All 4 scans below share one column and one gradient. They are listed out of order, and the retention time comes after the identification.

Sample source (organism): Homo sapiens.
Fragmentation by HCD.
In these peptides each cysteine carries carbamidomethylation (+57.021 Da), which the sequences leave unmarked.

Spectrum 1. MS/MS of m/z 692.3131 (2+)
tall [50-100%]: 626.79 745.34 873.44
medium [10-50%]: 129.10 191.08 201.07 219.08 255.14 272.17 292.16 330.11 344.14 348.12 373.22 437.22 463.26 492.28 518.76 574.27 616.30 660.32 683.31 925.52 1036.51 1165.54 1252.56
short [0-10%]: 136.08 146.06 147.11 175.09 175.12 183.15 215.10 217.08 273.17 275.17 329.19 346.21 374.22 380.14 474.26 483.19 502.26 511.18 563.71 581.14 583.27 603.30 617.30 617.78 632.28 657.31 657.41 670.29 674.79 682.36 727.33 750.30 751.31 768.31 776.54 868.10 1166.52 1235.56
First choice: MSEYKENETPR
Match confidence: high, 99%
Marked peaks: y1 (175.12) | y2 (272.17) | y3 (373.22) | y4 (502.26) | y5 (616.30) | y6 (745.34) | y7 (873.44) | y7^2+ (437.22) | y8 (1036.51) | y8^2+ (518.76) | y9 (1165.54) | y9^2+ (583.27) | y10 (1252.56) | y10^2+ (626.79) | b2 (219.08) | b3 (348.12) | b4 (511.18) | b6 (768.31) | y2-17 (255.14) | y6-18 (727.33) | y9-18^2+ (574.27) | y10-17 (1235.56) | y10-18^2+ (617.78) | b2-18 (201.07) | b3-18 (330.11) | b6-18 (750.30) | a2 (191.08) | a4 (483.19) | parent-18^2+ (683.31) | SE internal (217.08) | YK internal (292.16) | SEY internal (380.14) | immonium Y (136.08)
Elution time: 29.8 minutes

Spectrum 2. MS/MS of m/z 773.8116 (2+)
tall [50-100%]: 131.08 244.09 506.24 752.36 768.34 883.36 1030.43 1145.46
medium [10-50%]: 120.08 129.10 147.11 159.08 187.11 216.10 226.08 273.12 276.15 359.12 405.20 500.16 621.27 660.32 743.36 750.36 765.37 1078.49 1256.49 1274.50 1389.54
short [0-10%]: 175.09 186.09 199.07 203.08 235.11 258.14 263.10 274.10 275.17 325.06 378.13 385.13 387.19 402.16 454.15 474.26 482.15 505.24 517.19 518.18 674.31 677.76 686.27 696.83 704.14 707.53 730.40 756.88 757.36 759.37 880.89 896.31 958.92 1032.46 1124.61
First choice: SANEDFDFDTEEK
Match confidence: high, 99%
Marked peaks: y1 (147.11) | y2 (276.15) | y3 (405.20) | y4 (506.24) | y5 (621.27) | y6 (768.34) | y7 (883.36) | y8 (1030.43) | y9 (1145.46) | y10 (1274.50) | b2 (159.08) | b3 (273.12) | b4 (402.16) | b5 (517.19) | y1-18 (129.10) | y2-18 (258.14) | y3-18 (387.19) | y10-18 (1256.49) | b4-17 (385.13) | b5-17 (500.16) | a2 (131.08) | AN internal (186.09) | NE-28 internal (216.10) | NE-18 internal (226.08) | DF-28 internal (235.11) | NE internal (244.09) | DF internal (263.10) | NED internal (359.12) | DFD internal (378.13) | immonium F (120.08)
Elution time: 35.7 minutes

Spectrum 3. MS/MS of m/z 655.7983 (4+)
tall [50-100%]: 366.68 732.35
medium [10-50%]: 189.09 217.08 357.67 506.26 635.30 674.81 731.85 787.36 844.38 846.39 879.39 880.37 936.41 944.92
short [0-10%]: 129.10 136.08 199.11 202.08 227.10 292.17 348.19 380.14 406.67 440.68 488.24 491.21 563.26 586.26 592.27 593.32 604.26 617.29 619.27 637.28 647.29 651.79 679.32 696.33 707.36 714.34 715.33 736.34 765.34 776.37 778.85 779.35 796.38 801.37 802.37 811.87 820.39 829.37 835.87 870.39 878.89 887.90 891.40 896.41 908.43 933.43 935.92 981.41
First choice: SEYKENETPRNPQNSNPEGTSNK
Match confidence: high, 99%
Marked peaks: y3 (348.19) | y5 (506.26) | y6 (635.30) | y7 (732.35) | y7^2+ (366.68) | y8 (846.39) | y9 (933.43) | y15^2+ (820.39) | b2 (217.08) | b3 (380.14) | b5 (637.28) | b7 (880.37) | b7^2+ (440.68) | b8 (981.41) | b8^2+ (491.21) | b11^2+ (674.81) | b13^2+ (787.36) | b14^2+ (844.38) | b14^3+ (563.26) | b15^2+ (887.90) | b15^3+ (592.27) | b16^2+ (944.92) | y1-18 (129.10) | y6-18 (617.29) | y7-18 (714.34) | y7-17 (715.33) | y7-18^2+ (357.67) | y8-17 (829.37) | b5-18 (619.27) | b13-17^2+ (778.85) | b14-17^2+ (835.87) | b15-18^2+ (878.89) | b15-17^2+ (879.39) | b16-18^2+ (935.92) | b16-17^2+ (936.41) | a2 (189.09) | TP internal (199.11) | NS internal (202.08) | PE internal (227.10) | YK internal (292.17) | PRNPQN internal (707.36) | immonium Y (136.08) | b13-17^2+ M+1 (779.35)
Elution time: 23.5 minutes

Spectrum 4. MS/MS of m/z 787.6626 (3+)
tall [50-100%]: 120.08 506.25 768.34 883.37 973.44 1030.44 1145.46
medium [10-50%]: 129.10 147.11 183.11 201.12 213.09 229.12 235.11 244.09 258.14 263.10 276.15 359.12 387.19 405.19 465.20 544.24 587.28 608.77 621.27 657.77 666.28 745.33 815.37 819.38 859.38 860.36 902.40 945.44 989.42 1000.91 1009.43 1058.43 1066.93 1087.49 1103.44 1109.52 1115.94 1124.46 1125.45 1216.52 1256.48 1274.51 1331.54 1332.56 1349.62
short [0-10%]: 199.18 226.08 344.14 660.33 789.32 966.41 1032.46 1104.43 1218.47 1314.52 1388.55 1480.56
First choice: IDDSRPMSANEDFDFDTEEK
Match confidence: high, 99%
Marked peaks: y1 (147.11) | y2 (276.15) | y3 (405.19) | y4 (506.25) | y5 (621.27) | y6 (768.34) | y7 (883.37) | y8 (1030.44) | y9 (1145.46) | y10 (1274.51) | y11 (1388.55) | y17^2+ (1009.43) | y18^2+ (1066.93) | y19^2+ (1124.46) | b2 (229.12) | b3 (344.14) | b5 (587.28) | b7 (815.37) | b8 (902.40) | b9 (973.44) | b10 (1087.49) | b10^2+ (544.24) | b11 (1216.52) | b11^2+ (608.77) | b12 (1331.54) | b12^2+ (666.28) | y1-18 (129.10) | y2-18 (258.14) | y3-18 (387.19) | y10-18 (1256.48) | y17-17^2+ (1000.91) | y18-17^2+ (1058.43) | y19-17^2+ (1115.94) | b12-17 (1314.52) | b12-17^2+ (657.77) | a2 (201.12) | a9 (945.44) | NE-18 internal (226.08) | DF-28 internal (235.11) | NE internal (244.09) | DF internal (263.10) | NED internal (359.12) | immonium F (120.08)
Elution time: 37.4 minutes